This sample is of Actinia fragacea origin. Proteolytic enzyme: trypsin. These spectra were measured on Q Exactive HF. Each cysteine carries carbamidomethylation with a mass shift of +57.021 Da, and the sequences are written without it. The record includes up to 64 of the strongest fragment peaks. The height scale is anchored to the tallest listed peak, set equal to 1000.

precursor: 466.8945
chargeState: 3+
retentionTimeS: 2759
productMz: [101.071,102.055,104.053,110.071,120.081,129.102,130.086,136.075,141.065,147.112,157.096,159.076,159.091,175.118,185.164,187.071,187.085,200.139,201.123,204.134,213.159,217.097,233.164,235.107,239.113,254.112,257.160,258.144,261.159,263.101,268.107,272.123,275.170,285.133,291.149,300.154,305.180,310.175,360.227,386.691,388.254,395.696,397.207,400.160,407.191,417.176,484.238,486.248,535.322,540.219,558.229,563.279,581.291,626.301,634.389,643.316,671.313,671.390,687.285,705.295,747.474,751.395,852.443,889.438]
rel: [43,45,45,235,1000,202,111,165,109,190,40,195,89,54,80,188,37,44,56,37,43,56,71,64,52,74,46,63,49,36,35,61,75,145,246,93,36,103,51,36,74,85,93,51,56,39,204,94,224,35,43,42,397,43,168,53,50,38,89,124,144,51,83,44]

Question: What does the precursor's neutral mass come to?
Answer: 1397.662 Da; that is (m/z − 1.00728) times 3.

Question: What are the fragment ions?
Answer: 147.112 [y1] | 310.175 [y2] | 397.207 [y3] | 484.238 [y4] | 581.291 [y5] | 291.149 [y5^2] | 751.395 [y7] | 852.443 [y8] | 626.301 [y11^2] | 263.101 [b2] | 705.295 [b6] | 129.102 [y1-H2O] | 130.086 [y1-NH3] | 563.279 [y5-H2O] | 486.248 [y9-H2O^2] | 687.285 [b6-H2O] | 235.107 [a2] | 141.065 [int(TG-H2O)] | 159.076 [int(TG)] | 239.113 [int(HT)] | 254.112 [int(PSS-H2O)] | 272.123 [int(PSS)] | 285.133 [int(FH)] | 400.160 [int(DFH)] | 110.071 [Imm-H] | 120.081 [Imm-F] | 136.075 [Imm-Y]

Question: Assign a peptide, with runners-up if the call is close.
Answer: FDFHTGIPSSYK
Confidence: 0.99
Runners-up: none close

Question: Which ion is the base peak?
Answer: You are looking at Imm-F at m/z 120.081, which corresponds to the immonium ion of phenylalanine.

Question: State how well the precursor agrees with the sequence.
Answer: Compared with the calculated m/z (466.8945), the error amounts to +0.1 ppm.

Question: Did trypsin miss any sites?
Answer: No missed cleavages.

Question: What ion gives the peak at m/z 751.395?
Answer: Assignment for m/z 751.395: y7, i.e. the last 7 residues (GIPSSYK), charge 1+.